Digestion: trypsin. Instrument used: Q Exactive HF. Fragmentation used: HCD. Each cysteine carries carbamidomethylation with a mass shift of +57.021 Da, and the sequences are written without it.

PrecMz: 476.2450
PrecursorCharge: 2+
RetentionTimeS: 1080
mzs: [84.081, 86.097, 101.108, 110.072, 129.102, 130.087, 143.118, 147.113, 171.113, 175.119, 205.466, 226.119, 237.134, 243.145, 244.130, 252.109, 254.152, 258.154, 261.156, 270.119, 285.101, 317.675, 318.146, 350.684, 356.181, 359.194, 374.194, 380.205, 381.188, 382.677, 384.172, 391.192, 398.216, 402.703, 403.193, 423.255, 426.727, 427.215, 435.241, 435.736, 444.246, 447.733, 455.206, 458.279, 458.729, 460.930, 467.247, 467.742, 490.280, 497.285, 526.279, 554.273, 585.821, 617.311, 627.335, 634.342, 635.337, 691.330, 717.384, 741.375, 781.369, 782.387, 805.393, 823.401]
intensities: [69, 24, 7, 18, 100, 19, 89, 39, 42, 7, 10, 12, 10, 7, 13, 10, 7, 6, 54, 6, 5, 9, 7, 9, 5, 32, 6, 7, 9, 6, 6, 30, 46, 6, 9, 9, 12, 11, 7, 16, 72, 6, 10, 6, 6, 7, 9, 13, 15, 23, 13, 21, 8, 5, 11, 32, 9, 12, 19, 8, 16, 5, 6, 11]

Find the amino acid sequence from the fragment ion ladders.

For precursor m/z 476.2450 and charge 2+: neutral mass 950.475 Da.

y ladder (C-terminus first), start = water + proton (19.018):
y1 147.113: +128.095 = K
y2 261.156: +114.043 = N
y3 398.216: +137.060 = H
y4 497.285: +99.069 = V
y5 634.342: +137.057 = H
y6 781.369: +147.027 = M(+15.99)
Remaining mass between the last y ion and MH+: 170.11 = a gap that fits A + V, or G + L/I (order open)

In the b series, reading runs from the N-terminus and begins at a proton (1.007):
b2 171.113: +170.106 = a gap that fits A + V, or G + L/I (order open)
b3 318.146: +147.033 = M(+15.99)
b4 455.206: +137.060 = H
b5 554.273: +99.067 = V
b6 691.330: +137.057 = H
Beyond the last b ion, up to the whole peptide (MH+, less water): 242.14 = a gap that fits E + L/I, or K + N (order open)

Reading, N- to C-terminus: [gap 170.106]M[Oxidation]HVHNK (unresolved stretches are given as masses).

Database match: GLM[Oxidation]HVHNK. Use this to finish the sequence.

GL weighs 170.106, for the gap of 170.106.
Its calculated mass is 950.476 Da, and the precursor gives 950.475.

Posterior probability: 99%
Annotation: imm(K-NH3) = 84.081, imm(L/I) = 86.097, imm(K) = 101.108, imm(H) = 110.072, y1-H2O = 129.102, y1-NH3 = 130.087, a2 = 143.118, y1 = 147.113, b2 = 171.113, int. HV = 237.134, y2-H2O = 243.145, y2-NH3 = 244.130, int. HN = 252.109, b3-CH4SO = 254.152, y2 = 261.156, int. M[Oxidation]H = 285.101, y5²⁺ = 317.675, b3 = 318.146, y6-CH4SO²⁺ = 359.194, int. HVH = 374.194, y3-H2O = 380.205, y3-NH3 = 381.188, y6-NH3²⁺ = 382.677, int. M[Oxidation]HV = 384.172, y6²⁺ = 391.192, y3 = 398.216, b7²⁺ = 403.193, a4 = 427.215, precursor-CH4SO²⁺ = 444.246, y7²⁺ = 447.733, b4 = 455.206, precursor-H2O²⁺ = 467.247, b5-CH4SO = 490.280, y4 = 497.285, a5 = 526.279, b5 = 554.273, y5-NH3 = 617.311, b6-CH4SO = 627.335, y5 = 634.342, b6 = 691.330, y6-CH4SO = 717.384, b7-CH4SO = 741.375, y6 = 781.369